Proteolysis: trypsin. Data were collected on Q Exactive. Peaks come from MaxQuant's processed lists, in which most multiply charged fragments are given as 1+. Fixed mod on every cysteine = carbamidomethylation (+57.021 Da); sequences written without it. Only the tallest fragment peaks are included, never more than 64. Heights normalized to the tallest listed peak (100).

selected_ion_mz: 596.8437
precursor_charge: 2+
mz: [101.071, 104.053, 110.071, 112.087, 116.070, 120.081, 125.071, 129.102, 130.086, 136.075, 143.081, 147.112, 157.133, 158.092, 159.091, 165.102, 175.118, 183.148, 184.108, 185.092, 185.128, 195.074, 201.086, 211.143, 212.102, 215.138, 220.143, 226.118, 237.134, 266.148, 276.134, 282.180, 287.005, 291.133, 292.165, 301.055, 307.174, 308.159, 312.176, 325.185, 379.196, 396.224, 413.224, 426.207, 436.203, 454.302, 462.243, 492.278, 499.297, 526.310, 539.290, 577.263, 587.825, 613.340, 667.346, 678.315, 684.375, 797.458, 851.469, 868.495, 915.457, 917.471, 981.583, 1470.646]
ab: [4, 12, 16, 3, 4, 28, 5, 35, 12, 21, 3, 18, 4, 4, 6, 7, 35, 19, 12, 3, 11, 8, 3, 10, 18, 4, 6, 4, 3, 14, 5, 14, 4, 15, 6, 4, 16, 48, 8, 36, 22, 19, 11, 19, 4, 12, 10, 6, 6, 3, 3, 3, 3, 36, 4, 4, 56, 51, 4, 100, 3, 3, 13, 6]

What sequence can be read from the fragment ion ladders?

Charge 2+ and m/z 596.8437 put the neutral mass of the precursor at 1191.673 Da.

y ions, from the C-terminus, starting at water plus a proton (19.018):
y1 175.118: +156.100 = R
y2 312.176: +137.058 = H
y3 413.224: +101.048 = T
y4 526.310: +113.086 = L/I
y5 613.340: +87.030 = S
y6 684.375: +71.035 = A
y7 797.458: +113.083 = L/I
y8 868.495: +71.037 = A
y9 981.583: +113.088 = L/I
From the last y ion to the whole peptide (MH+): 211.10 = a gap consistent with N + P

For the b series, read from the N-terminus and start from a proton (1.007):
b2 212.102: +211.095 = a gap consistent with N + P
b3 325.185: +113.083 = L/I
b4 396.224: +71.039 = A

Putting the steps together: [211.095 Da]LALASLTHR. This is not a full sequence. I and L are not distinguished.

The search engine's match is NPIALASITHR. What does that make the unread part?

NP weighs 211.096, for the gap of 211.095.
The peptide's calculated mass is 1191.672 Da.

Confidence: high
Fragment matches: y(1) = 175.12, y(2) = 312.18, y(3) = 413.22, y(4) = 526.31, y(5) = 613.34, y(5)(2+) = 307.17, y(6) = 684.38, y(7) = 797.46, y(8) = 868.50, y(9) = 981.58, b(2) = 212.10, b(3) = 325.19, b(4) = 396.22, y(1)-NH3 = 158.09, y(6)-NH3 = 667.35, y(8)-NH3 = 851.47, b(2)-NH3 = 195.07, b(3)-NH3 = 308.16, b(4)-NH3 = 379.20, b(5)-NH3 = 492.28, a(2) = 184.11, int(IA-CO) = 157.13, int(PI-CO) = 183.15, int(IA) = 185.13, int(PI) = 211.14, int(IT) = 215.14, int(PIA) = 282.18, H immonium = 110.07, R-NH3 immonium = 112.09